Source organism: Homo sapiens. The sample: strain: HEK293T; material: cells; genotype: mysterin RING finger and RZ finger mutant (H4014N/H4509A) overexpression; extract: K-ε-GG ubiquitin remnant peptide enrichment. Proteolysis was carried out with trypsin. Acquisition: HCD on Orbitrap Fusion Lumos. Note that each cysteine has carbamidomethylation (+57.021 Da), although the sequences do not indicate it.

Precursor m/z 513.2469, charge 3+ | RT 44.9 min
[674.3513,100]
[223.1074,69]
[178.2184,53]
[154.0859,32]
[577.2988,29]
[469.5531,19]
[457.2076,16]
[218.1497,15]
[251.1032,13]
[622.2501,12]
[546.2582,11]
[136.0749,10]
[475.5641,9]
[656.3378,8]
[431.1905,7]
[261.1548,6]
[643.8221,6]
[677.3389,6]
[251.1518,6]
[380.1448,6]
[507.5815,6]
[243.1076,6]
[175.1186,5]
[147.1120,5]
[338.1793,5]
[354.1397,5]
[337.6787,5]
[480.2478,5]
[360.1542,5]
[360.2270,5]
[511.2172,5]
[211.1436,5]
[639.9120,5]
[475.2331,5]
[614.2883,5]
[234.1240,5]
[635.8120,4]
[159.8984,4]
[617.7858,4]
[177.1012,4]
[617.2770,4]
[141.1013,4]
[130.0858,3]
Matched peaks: y1 +K = 147.1120 | y2 +A = 218.1497 | y4 +FD = 480.2478 | y5 +P = 577.2988 | y6 +P = 674.3513 | y6 2+ = 337.6787 | b2 +SY = 251.1032 | b3 +E = 380.1448 | b5 +NQ = 622.2501 | y1-NH3 = 130.0858 | y6-H2O = 656.3378 | y10-NH3 2+ = 635.8120 | a2 = 223.1074 | int. NQ = 243.1076 | int. PFD = 360.1542 | int. PFDA = 431.1905 | int. PPFD = 457.2076 | int. ENQK[GG] = 614.2883 | imm. Y = 136.0749
Match: SYENQK[GG]PPFDAK
Certainty: 99%
Other contenders: none
Modified residues: a diglycine remnant of ubiquitin on K6
Elemental formula: C68H100N18O23
Backbone bonds with an ion: 8 of 11
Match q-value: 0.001
Species: Homo sapiens
Precursor neutral mass: 1536.719 Da